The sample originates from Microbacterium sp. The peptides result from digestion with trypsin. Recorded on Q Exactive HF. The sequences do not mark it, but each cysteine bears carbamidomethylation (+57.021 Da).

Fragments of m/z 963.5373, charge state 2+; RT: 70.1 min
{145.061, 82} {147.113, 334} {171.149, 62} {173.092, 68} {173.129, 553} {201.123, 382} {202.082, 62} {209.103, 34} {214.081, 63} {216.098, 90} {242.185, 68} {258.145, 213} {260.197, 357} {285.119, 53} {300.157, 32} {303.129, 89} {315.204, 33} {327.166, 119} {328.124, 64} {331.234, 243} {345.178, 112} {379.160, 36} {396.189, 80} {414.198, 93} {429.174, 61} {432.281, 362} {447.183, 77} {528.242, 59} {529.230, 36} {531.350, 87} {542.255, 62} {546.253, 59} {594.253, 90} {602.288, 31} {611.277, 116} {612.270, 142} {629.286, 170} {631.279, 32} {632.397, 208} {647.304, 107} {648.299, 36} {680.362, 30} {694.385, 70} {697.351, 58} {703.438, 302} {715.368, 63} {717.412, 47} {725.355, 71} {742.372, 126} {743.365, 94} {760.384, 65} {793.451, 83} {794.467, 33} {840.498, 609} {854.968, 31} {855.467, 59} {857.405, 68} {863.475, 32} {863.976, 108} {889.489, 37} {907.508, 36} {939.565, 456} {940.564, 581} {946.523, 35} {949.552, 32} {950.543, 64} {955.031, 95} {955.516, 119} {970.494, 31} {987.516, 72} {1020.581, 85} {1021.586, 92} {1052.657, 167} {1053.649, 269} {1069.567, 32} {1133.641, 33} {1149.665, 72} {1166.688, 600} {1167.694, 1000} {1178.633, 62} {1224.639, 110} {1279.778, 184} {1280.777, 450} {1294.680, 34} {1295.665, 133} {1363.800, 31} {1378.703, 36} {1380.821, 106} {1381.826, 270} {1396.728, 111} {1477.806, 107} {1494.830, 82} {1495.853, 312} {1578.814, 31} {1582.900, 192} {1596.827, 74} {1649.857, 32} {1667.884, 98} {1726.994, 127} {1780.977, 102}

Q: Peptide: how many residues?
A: 19 amino acid residues.

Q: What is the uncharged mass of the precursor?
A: 1925.060 Da, obtained as 2 × (m/z − 1.00728).

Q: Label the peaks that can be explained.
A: y1 147.113, y2 260.197, y3 331.234, y4 432.281, y5 531.350, y6 632.397, y7 703.438, y8 840.498, y9 939.565, y10 1052.657, y11 1166.688, y12 1279.778, y13 1380.821, y17++ 863.475, b2 201.123, b3 258.145, b4 345.178, b6 546.253, b7 647.304, b8 760.384, b10 987.516, b13 1294.680, y2-H2O 242.185, y11-NH3 1149.665, y13-NH3 1363.800, y17-NH3++ 854.968, b4-H2O 327.166, b5-H2O 414.198, b6-H2O 528.242, b6-NH3 529.230, b7-H2O 629.286, b8-H2O 742.372, b8-NH3 743.365, b9-NH3 857.405, b10-NH3 970.494, b11-NH3 1069.567, b14-NH3 1378.703, b16-NH3 1578.814, b17-NH3 1649.857, a2 173.129, precursor-NH3++ 955.031, int GS 145.061, int AT 173.092, int SN 202.082, int HA 209.103, int NT 216.098, int SNT-H2O 285.119, int SNT 303.129, y17-NH3++ M+1 855.467

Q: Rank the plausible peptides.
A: SLGSSNTINIVHATVTALK
ID confidence: very strong, 99%